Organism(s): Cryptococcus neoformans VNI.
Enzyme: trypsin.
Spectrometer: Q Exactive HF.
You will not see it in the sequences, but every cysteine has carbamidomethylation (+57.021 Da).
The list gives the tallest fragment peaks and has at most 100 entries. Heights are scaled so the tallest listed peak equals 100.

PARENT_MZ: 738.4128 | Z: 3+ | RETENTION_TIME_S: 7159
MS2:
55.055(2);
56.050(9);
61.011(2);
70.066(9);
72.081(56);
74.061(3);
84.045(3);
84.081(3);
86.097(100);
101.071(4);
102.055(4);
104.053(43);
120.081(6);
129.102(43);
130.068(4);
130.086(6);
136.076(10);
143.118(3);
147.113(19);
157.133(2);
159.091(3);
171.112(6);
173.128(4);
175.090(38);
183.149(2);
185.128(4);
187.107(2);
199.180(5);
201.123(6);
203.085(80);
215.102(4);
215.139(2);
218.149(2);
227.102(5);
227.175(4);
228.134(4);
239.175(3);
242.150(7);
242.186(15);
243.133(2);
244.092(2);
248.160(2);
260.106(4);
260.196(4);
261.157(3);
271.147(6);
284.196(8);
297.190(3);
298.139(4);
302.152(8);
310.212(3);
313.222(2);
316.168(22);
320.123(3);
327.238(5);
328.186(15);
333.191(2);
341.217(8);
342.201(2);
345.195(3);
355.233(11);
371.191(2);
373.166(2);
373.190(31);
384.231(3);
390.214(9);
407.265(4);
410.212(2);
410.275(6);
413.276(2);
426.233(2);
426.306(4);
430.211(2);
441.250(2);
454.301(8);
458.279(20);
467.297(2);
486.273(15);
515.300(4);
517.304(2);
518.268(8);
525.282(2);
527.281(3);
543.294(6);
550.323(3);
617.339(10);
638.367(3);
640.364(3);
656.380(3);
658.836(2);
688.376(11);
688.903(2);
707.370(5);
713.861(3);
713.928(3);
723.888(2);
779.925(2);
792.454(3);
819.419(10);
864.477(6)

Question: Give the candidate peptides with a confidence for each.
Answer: MALGLGIIKPEATVMAVQGWK
Certainty: 0.99
Alternatives: -

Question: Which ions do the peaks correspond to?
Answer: y1 147.11 | y1^2 74.06 | y2 333.19 | y3 390.21 | y4 518.27 | y5 617.34 | y6 688.38 | y7 819.42 | y7^2 410.21 | y12^2 658.84 | y16^2 864.48 | b2 203.09 | b3 316.17 | b4 373.19 | b5 486.27 | b6 543.29 | b7 656.38 | y1-H2O 129.10 | y1-NH3 130.09 | b6-H2O 525.28 | b7-H2O 638.37 | b14-H2O^2 688.90 | a2 175.09 | a4 345.20 | a5 458.28 | a6 515.30 | int(LG-CO) 143.12 | int(AL-CO) 157.13 | int(LG) 171.11 | int(TV-CO) 173.13 | int(AL) 185.13 | int(II-CO) 199.18 | int(TV) 201.12 | int(PE) 227.10 | int(II) 227.18 | int(VQ) 228.13 | int(ALG) 242.15 | int(IK) 242.19 | int(LGL) 284.20 | int(PEA) 298.14 | int(VMA) 302.15 | int(LGLG) 341.22 | int(ALGL) 355.23 | int(KPEA) 426.23 | int(MAVQ) 430.21 | P immonium 70.07 | V immonium 72.08 | E-H2O immonium 84.05 | K-NH3 immonium 84.08 | L/I immonium 86.10 | Q immonium 101.07 | E immonium 102.06 | M immonium 104.05 | W immonium 159.09

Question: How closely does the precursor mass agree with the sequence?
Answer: Calc. m/z 738.4110, error +2.4 ppm.

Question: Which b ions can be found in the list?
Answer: b2, b3, b4, b5, b6 and b7.